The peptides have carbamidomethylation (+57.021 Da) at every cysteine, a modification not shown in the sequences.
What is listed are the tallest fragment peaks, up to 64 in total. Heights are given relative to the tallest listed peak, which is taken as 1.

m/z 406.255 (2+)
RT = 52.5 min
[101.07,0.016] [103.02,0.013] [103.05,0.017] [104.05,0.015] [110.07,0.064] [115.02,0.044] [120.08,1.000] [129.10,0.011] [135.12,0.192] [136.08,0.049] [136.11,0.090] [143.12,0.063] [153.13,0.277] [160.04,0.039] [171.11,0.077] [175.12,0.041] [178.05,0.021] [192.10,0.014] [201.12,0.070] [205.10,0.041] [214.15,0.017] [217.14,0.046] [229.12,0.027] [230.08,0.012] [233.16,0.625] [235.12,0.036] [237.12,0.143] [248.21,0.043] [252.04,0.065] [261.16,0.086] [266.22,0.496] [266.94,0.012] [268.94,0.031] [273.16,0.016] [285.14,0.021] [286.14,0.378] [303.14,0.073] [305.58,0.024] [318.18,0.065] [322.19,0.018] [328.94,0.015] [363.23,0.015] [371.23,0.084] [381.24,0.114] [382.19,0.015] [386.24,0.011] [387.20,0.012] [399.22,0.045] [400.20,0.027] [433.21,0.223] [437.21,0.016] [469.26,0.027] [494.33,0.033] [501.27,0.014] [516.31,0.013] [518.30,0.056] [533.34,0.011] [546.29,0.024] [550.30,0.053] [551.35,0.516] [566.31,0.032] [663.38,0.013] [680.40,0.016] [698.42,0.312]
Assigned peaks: y1 at 153.13 | y2 at 266.22 | y3 at 381.24 | y4 at 494.33 | y5 at 551.35 | y6 at 698.42 | b2 at 261.16 | b3 at 318.18 | b5 at 546.29 | y1-H2O at 135.12 | y1-NH3 at 136.11 | y2-H2O at 248.21 | y3-H2O at 363.23 | y5-H2O at 533.34 | y6-H2O at 680.40 | a2 at 233.16 | a5 at 518.30 | int GL-CO at 143.12 | int GL at 171.11 | int LD-CO at 201.12 | int FG at 205.10 | int LD at 229.12 | int GLD at 286.14 | int GLDL at 399.22 | int FGLD at 433.21 | imm F at 120.08
Hits: {"IFGLDLK(+6)": "favoured", "LFGLDIK(+6)": "outside chance"}
Leucine and isoleucine cannot be told apart here.

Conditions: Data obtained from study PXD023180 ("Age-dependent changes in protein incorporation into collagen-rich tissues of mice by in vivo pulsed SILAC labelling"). Derived from Mus musculus. Sample conditions: treatment: pulsed SILAC heavy lysine diet. The digestion used trypsin. Precursor fragmentation: HCD.